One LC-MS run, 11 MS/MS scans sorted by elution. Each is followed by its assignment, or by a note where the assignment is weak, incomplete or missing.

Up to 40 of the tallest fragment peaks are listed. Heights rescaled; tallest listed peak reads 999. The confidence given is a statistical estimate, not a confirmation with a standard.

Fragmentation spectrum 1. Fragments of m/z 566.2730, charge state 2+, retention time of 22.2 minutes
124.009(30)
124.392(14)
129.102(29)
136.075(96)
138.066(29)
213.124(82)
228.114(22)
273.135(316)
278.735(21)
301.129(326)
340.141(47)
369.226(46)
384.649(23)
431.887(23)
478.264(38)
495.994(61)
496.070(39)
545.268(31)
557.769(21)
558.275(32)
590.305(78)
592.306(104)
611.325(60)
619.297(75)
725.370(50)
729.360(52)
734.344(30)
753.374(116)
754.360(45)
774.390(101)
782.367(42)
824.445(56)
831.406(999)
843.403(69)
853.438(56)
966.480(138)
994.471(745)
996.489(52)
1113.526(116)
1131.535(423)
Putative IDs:
1. HYGYNQRPP, probability 0.99
Fragment ions: [(213.124, "y2"), (369.226, "y3"), (611.325, "y5"), (774.390, "y6"), (831.406, "y7"), (994.471, "y8"), (301.129, "b2"), (340.141, "b3-H2O"), (273.135, "a2"), (1131.535, "p"), (136.075, "immonium Y")]

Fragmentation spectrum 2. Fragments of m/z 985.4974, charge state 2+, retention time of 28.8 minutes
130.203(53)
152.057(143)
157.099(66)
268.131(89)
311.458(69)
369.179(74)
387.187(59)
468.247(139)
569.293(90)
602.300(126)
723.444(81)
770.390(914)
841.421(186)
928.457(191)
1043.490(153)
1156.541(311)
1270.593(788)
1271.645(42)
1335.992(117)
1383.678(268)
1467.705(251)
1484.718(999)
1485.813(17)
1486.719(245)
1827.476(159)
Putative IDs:
1. TPSTVTLNNNSAPANRANQ, probability 0.99
Fragment ions: [(602.300, "y5"), (770.390, "y7"), (841.421, "y8"), (1156.541, "y11"), (1270.593, "y12"), (1383.678, "y13"), (1484.718, "y14"), (387.187, "b4"), (928.457, "b9"), (1467.705, "y14-NH3"), (268.131, "b3-H2O"), (369.179, "b4-H2O"), (468.247, "b5-H2O"), (569.293, "b6-H2O")]

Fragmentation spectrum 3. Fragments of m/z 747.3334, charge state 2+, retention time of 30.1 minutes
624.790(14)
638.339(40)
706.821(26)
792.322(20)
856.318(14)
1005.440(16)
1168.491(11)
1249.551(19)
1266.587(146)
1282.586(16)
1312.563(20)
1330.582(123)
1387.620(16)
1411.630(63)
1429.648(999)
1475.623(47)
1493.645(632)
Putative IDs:
1. FPYM[+15.9949]EGDRGSRY, probability 0.90
Fragment ions: [(638.339, "y5"), (1249.551, "y10"), (856.318, "b7"), (1312.563, "b11"), (1282.586, "y11-CH4SO"), (792.322, "b7-CH4SO"), (1005.440, "b9-CH4SO"), (1493.645, "p")]

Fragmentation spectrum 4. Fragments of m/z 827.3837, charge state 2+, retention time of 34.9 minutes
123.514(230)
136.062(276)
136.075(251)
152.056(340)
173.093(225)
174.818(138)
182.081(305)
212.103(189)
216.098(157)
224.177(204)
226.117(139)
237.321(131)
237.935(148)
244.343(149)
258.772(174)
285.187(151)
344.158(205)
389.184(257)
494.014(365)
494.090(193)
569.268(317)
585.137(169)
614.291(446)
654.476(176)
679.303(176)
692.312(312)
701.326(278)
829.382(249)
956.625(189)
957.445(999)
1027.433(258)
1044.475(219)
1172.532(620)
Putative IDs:
1. YPQPQSQQSQQTAY, probability 0.99
Fragment ions: [(182.081, "y1"), (389.184, "b3"), (614.291, "b5"), (701.326, "b6"), (829.382, "b7"), (957.445, "b8"), (1044.475, "b9"), (1172.532, "b10"), (679.303, "y6-H2O"), (173.093, "int(TA)"), (216.098, "int(QS)"), (226.117, "int(PQ)"), (344.158, "int(QSQ)"), (569.268, "int(PQSQQ)"), (136.075, "immonium Y")]

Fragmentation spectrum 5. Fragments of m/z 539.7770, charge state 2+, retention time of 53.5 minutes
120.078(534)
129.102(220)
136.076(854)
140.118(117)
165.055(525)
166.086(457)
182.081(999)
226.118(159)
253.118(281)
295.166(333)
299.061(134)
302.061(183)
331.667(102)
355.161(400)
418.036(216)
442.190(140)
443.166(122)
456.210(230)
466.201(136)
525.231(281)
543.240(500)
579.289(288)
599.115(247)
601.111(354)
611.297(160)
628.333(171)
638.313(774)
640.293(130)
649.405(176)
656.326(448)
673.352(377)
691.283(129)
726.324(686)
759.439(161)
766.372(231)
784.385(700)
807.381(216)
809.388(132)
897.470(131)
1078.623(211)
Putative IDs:
1. TPQESIQLY, probability 0.99
Fragment ions: [(182.081, "y1"), (295.166, "y2"), (456.210, "b4"), (543.240, "b5"), (656.326, "b6"), (784.385, "b7"), (897.470, "b8"), (525.231, "b5-H2O"), (638.313, "b6-H2O"), (766.372, "b7-H2O"), (628.333, "a6"), (226.118, "int(PQ)"), (355.161, "int(PQE)"), (136.076, "immonium Y")]

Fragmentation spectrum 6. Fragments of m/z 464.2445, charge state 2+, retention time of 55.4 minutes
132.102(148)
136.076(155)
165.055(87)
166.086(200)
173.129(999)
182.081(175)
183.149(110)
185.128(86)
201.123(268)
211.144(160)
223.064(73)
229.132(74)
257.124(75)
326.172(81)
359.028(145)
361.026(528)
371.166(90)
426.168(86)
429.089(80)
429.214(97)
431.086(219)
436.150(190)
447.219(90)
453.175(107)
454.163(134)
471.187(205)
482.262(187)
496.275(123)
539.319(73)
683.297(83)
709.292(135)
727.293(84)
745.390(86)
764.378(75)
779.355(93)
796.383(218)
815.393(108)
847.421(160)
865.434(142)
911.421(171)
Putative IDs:
1. LPIDGANDL, probability 0.60
2. DLPGIANDL, probability 0.15
3. LPDQNDII, probability 0.05
Fragment ions (first sequence): [(132.102, "y1"), (211.144, "b2"), (496.275, "b5"), (796.383, "b8"), (779.355, "b8-NH3"), (183.149, "a2")]

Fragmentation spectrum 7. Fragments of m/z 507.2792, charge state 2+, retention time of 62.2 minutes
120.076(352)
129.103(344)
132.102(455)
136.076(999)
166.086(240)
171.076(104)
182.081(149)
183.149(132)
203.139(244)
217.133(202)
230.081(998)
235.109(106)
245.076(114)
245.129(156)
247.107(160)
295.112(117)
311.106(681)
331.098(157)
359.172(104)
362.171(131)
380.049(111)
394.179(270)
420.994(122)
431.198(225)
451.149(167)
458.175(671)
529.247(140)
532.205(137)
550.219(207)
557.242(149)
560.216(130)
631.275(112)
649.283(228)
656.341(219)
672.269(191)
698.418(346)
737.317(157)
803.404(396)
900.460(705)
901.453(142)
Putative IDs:
1. LPFNTFKF, probability 0.99
Fragment ions: [(166.086, "y1"), (656.341, "y5"), (803.404, "y6"), (900.460, "y7"), (183.149, "a2")]

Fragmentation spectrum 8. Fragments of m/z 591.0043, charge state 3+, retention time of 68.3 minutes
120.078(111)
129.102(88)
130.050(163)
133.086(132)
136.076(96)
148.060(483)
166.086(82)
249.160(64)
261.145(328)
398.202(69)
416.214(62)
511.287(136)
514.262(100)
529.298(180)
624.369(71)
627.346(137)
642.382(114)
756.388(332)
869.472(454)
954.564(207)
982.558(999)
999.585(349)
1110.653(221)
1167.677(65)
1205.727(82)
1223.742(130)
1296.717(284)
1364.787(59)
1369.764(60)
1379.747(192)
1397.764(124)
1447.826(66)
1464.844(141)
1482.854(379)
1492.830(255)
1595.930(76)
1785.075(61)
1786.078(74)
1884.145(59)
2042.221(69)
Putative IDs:
1. DRLEIELLKGETILE, probability 0.99
Fragment ions: [(148.060, "y1"), (261.145, "y2"), (514.262, "b4"), (627.346, "b5"), (756.388, "b6"), (869.472, "b7"), (982.558, "b8"), (1110.653, "b9"), (1167.677, "b10"), (1296.717, "b11"), (1397.764, "b12"), (130.050, "y1-H2O"), (1379.747, "b12-H2O"), (1492.830, "b13-H2O"), (954.564, "a8"), (1369.764, "a12"), (416.214, "int(KGET)")]

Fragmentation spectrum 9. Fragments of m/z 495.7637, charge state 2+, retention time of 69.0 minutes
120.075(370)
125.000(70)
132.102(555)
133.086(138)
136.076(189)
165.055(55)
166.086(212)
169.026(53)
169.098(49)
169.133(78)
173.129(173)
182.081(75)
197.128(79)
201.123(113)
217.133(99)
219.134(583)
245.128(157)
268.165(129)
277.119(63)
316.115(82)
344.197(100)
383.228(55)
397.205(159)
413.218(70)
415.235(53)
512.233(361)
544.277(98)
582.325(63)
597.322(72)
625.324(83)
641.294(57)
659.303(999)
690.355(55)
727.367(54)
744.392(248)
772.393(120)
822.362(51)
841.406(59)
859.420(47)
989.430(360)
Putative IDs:
1. FPVAEDISL, probability 0.99
Fragment ions: [(132.102, "y1"), (219.134, "y2"), (245.128, "b2"), (344.197, "b3"), (415.235, "b4"), (544.277, "b5"), (659.303, "b6"), (772.393, "b7"), (859.420, "b8"), (201.123, "y2-H2O"), (641.294, "b6-H2O"), (841.406, "b8-H2O"), (217.133, "a2"), (744.392, "a7"), (169.133, "int(PV-CO)"), (197.128, "int(PV)"), (268.165, "int(PVA)"), (316.115, "int(AED)"), (512.233, "int(PVAED)")]

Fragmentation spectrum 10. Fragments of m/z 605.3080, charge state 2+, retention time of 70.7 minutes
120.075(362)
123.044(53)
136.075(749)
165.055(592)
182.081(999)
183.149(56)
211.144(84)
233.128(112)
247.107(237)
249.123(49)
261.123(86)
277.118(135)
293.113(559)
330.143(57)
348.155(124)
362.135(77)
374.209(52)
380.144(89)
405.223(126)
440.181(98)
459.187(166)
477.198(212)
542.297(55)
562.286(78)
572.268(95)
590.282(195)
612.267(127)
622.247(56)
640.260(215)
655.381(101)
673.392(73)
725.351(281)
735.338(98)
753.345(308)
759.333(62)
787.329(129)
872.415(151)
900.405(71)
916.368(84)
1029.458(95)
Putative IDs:
1. LPLTFTPEEY, probability 0.90
Fragment ions: [(182.081, "y1"), (211.144, "b2"), (673.392, "b6"), (293.113, "y2-H2O"), (655.381, "b6-H2O"), (183.149, "a2"), (136.075, "immonium Y")]

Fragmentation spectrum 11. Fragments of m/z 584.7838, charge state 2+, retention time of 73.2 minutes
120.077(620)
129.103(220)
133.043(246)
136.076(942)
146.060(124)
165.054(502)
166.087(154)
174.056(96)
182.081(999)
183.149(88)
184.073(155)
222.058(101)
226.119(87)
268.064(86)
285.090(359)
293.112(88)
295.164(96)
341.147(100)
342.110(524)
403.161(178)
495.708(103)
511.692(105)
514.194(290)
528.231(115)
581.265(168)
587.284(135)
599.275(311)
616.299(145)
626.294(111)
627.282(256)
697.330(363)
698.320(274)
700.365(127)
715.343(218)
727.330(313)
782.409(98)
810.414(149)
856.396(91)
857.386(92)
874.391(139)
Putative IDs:
1. SPEDVAQFLY, probability 0.99
Fragment ions: [(182.081, "y1"), (295.164, "y2"), (528.231, "b5"), (599.275, "b6"), (727.330, "b7"), (874.391, "b8"), (581.265, "b6-H2O"), (856.396, "b8-H2O"), (136.076, "immonium Y")]

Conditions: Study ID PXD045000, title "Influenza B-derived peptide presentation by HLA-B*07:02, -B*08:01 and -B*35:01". The sample derives from Homo sapiens. Sample conditions: strain: C1R.B*35:01; material: B-lymphoblastoid cells; genotype: transfected with HLA-B*35:01; treatment: uninfected; extract: HLA class I peptides immunopurified with W6/32 antibody; fraction: pool 7. Digestion protocol: none (no protease). What were the spectra measured on? Q Exactive.